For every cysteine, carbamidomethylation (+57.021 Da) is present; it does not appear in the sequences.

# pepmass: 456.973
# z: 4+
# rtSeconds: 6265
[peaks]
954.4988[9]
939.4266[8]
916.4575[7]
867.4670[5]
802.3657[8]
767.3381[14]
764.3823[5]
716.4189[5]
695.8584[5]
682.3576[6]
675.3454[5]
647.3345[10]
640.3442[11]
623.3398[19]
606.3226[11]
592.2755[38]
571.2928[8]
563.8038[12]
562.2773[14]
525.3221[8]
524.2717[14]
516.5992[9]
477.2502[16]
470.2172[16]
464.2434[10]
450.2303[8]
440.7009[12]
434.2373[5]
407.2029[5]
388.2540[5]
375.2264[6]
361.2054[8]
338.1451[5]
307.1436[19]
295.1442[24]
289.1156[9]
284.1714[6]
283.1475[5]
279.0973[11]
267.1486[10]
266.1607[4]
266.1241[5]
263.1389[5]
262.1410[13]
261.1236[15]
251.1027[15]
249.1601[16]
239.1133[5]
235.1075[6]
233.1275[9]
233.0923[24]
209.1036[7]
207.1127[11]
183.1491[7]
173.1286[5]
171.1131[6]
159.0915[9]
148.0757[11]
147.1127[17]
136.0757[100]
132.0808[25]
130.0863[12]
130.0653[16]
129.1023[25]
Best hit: YDPTHAWSGGLDHQLK (confidence 0.99)
Modifications: none | Elemental formula: C82H117N23O25 | Theoretical neutral mass: 1823.8591 Da | Neutral mass: 1823.863 Da | Order not fixed by the main ion series: Y1-D2, P3-T4, H5-W7, G9-L11, D12-H13, Q14-L15
Explained peaks: {"imm(Y)": 136.0757, "y1-H2O": 129.1023, "y1": 147.1127, "a2": 251.1027, "y10-NH3++": 562.2773, "y1-NH3": 130.0863, "b2": 279.0973, "y5": 640.3442, "imm(W)": 159.0915, "y9": 954.4988, "y12+++": 450.2303, "y8": 867.4670, "y8++": 434.2373, "y3": 388.2540, "PTHA internal": 407.2029}

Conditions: The origin of the sample is Homo sapiens. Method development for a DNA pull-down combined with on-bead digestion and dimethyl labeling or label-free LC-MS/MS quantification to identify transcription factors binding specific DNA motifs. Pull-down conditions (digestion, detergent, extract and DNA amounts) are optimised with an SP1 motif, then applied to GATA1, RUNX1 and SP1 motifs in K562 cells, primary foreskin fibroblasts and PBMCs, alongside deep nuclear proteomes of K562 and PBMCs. Tandem mass spectra were obtained by HCD.